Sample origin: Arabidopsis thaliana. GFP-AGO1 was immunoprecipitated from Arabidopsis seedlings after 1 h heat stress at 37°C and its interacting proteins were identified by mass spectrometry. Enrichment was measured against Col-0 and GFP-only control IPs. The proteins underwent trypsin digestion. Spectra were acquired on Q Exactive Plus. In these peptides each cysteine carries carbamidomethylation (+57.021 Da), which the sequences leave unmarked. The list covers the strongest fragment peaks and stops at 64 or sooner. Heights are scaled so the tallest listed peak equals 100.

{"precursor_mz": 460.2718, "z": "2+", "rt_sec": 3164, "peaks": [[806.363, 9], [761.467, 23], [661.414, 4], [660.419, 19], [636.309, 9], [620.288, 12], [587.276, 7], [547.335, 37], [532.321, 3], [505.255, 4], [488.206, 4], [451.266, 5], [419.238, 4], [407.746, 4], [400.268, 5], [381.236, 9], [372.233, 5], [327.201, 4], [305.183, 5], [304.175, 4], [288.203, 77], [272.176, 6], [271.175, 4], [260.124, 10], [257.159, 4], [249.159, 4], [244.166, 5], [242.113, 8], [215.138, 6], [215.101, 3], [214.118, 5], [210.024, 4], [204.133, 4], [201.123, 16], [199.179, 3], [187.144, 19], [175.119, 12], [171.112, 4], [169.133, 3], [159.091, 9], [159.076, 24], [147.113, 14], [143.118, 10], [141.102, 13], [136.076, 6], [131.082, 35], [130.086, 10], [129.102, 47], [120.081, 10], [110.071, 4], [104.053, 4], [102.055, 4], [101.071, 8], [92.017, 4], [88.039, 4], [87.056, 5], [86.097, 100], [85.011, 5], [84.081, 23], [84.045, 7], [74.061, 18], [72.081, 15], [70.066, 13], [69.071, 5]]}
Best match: SATLFRPK (99%)
PTMs: none | Formula: C42H70N12O11 | Theoretical neutral mass: 918.5287 Da | Mass error: +0.4 ppm | Explained intensity: 59% | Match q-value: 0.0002 | Measured neutral mass: 918.529 Da
Fragment matches:
  147.113 y1
  244.166 y2
  400.268 y3
  547.335 y4
  660.419 y5
  761.467 y6
  381.236 y6^2
  159.076 b2
  260.124 b3
  129.102 y1-H2O
  130.086 y1-NH3
  372.233 y6-H2O^2
  407.746 y7-H2O^2
  242.113 b3-H2O
  131.082 a2
  451.266 prec-H2O^2
  187.144 internal-TL-CO
  215.138 internal-TL
  304.175 internal-FR
  70.066 imm(P)
  74.061 imm(T)
  84.081 imm(K-NH3)
  86.097 imm(L/I)
  120.081 imm(F)